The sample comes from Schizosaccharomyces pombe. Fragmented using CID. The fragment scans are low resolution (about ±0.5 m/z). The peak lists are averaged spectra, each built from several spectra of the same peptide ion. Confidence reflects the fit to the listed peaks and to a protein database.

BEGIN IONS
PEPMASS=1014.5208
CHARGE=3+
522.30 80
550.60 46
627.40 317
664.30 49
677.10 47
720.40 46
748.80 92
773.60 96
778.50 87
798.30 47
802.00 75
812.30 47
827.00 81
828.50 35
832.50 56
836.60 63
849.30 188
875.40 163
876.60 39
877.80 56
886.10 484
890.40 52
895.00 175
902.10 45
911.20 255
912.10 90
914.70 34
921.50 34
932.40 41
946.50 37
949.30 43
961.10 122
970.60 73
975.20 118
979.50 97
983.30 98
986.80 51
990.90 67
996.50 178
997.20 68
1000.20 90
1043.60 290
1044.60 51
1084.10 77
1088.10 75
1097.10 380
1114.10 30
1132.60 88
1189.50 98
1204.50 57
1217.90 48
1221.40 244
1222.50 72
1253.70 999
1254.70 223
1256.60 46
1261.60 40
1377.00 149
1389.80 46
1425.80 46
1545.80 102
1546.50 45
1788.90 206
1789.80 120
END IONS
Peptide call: AAFPNYNAPFQPAGVGSVPLPAPTSSQSLR
Certainty: 99%
PTMs: none
Chemical formula: C138H209N37O41
Protein's organism: Schizosaccharomyces pombe
Residues whose order the peaks leave open: A1-F3, P4-Y6, N7-A8, P9-F10, P12-A13, G14-V15, P19-L20, P21-A22, T24-R30
Fragment annotation: 1253.70 (y12) | 886.10 (b18-H2O^2) | 1097.10 (y22^2) | 627.40 (y12^2) | 1043.60 (y10) | 911.20 (y19^2) | 1254.70 (y12+i) | 1788.90 (b18) | 849.30 (b8) | 895.00 (b18^2) | 875.40 (y8) | 1377.00 (y27^2) | 1789.80 (b18+i) | 975.20 (y20^2) | 1545.80 (b15) | 1189.50 (y24^2) | 773.60 (b15^2) | 748.80 (y15^2) | 1000.20 (b20^2) | 1132.60 (y23^2 or b23^2) | 778.50 (y7) | 827.00 (y17^2) | 522.30 (y10^2) | 1084.10 (b22^2) | 1088.10 (y22-H2O^2) | 802.00 (b16^2) | 836.60 (b17-H2O^2) | 1204.50 (b11-NH3) | 1044.60 (y10+i) | 664.30 (b6) | 677.10 (y13^2) | 720.40 (y14^2) | 1389.80 (b13) | 902.10 (y19-H2O^2) | 876.60 (y8+i)